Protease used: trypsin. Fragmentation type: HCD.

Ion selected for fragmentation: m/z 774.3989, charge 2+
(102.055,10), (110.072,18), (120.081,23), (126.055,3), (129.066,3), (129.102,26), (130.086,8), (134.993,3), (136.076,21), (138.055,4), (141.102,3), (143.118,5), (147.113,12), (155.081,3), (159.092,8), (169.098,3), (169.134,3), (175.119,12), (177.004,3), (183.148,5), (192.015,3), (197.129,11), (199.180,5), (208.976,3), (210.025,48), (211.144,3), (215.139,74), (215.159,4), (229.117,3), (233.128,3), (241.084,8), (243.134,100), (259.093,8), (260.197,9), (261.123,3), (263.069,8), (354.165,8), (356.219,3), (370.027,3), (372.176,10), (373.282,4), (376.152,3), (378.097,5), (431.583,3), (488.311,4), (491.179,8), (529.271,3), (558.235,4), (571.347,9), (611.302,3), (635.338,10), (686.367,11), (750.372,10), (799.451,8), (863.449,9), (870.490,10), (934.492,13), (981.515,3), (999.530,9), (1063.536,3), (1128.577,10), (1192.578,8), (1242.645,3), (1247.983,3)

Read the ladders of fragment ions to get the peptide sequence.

With m/z 774.3989 and charge 2+, the precursor has a neutral mass of 1546.783 Da.

y ions: C-terminus first, starting mass water plus a proton (19.018):
y1 147.113: +128.095 = K
y2 260.197: +113.084 = L/I
y3 373.282: +113.085 = L/I
y4 488.311: +115.029 = D
y5 635.338: +147.027 = M(+15.99)
y6 750.372: +115.034 = D
y7 863.449: +113.077 = L/I
y8 934.492: +71.043 = A
y9 1063.536: +129.044 = E
y10 1192.578: +129.042 = E
How far from the last y ion to MH+? 355.21 = an unassigned stretch

b series, N-terminal residue first, counted from a proton (1.007):
b2 243.134: +242.127 = a gap, perhaps E + L/I, or K + N
b3 356.219: +113.085 = L/I

Putting the steps together: [gap 242.127]LEEALDM(+15.99)DLLK. This is not a full sequence. Read L as L or I.

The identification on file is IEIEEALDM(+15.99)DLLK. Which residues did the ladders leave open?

- IE: calculated 242.127, observed 242.127
Peptide mass: 1546.780 Da (calculated).

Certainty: 99%
Peak identities:
mz,ion
147.113,y1
260.197,y2
373.282,y3
488.311,y4
635.338,y5
750.372,y6
863.449,y7
934.492,y8
1063.536,y9
1192.578,y10
243.134,b2
356.219,b3
129.102,y1-H2O
130.086,y1-NH3
571.347,y5-CH4SO
870.490,y8-CH4SO
999.530,y9-CH4SO
1128.577,y10-CH4SO
215.139,a2
229.117,int LD
241.084,int EE-H2O
259.093,int EE
263.069,int DM(+15.99)
354.165,int EIE-H2O
372.176,int EIE
376.152,int LDM(+15.99)
378.097,int DM(+15.99)D
491.179,int LDM(+15.99)D
102.055,imm(E)